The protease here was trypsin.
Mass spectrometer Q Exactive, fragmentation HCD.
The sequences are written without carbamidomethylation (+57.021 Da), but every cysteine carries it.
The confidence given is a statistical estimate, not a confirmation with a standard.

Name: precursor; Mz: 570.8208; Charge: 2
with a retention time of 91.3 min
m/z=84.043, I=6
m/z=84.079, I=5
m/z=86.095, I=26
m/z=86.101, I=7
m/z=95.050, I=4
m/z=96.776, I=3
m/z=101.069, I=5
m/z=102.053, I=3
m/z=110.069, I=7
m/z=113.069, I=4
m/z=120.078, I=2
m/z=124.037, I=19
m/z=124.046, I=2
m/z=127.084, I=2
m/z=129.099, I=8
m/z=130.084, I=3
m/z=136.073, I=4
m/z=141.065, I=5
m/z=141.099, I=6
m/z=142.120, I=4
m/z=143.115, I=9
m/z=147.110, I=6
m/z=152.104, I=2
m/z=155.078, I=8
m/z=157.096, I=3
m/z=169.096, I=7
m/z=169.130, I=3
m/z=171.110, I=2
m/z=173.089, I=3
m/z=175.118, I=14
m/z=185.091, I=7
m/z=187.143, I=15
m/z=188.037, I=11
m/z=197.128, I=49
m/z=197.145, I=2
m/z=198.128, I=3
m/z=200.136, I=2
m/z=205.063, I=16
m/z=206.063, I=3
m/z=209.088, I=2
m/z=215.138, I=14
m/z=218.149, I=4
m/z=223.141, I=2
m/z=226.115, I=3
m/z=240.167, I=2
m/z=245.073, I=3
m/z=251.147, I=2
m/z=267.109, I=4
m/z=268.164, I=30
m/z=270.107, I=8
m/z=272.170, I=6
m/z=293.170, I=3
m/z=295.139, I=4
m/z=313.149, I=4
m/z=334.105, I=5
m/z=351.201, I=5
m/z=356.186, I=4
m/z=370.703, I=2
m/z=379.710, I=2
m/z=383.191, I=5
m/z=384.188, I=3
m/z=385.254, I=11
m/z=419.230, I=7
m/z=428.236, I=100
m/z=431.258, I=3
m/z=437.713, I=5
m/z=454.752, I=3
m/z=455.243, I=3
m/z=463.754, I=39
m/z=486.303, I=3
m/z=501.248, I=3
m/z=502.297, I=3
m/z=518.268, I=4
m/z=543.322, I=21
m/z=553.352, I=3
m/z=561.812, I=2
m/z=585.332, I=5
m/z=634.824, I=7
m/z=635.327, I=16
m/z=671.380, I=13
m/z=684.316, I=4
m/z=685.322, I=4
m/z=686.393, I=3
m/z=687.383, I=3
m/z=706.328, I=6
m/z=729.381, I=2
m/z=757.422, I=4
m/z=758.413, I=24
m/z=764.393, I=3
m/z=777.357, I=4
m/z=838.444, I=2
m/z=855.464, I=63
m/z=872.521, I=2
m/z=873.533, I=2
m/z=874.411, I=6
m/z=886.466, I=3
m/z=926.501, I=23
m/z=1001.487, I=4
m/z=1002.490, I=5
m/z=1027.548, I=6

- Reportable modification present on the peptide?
  No, nothing to report.

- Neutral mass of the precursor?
  1139.627 Da, the result of (m/z minus 1.00728) times 2.

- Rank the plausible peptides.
  LTAPSQGTPIR (confidence 0.99)

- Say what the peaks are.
  y8++ (428.236), y8+ (855.464), b2-H2O+ (197.128), y9++ (463.754), b3-H2O+ (268.164), imm L/I (86.095), y7+ (758.413), y9+ (926.501), y5+ (543.322), a2+ (187.143), y1+ (175.118), b2+ (215.138), y6+ (671.380), y3+ (385.254), internal-PS (185.091), y8-H2O++ (419.230), internal-AP (169.096), imm Q-NH3 (84.043), y10+ (1027.548), internal-PSQ-H2O (295.139), internal-PSQ (313.149), internal-PS-CO (157.096), y9-H2O++ (454.752), internal-APSQ (384.188), y4+ (486.303), y9-NH3++ (455.243), p-H2O++ (561.812), y7-H2O++ (370.703), y8-NH3+ (838.444), y7++ (379.710)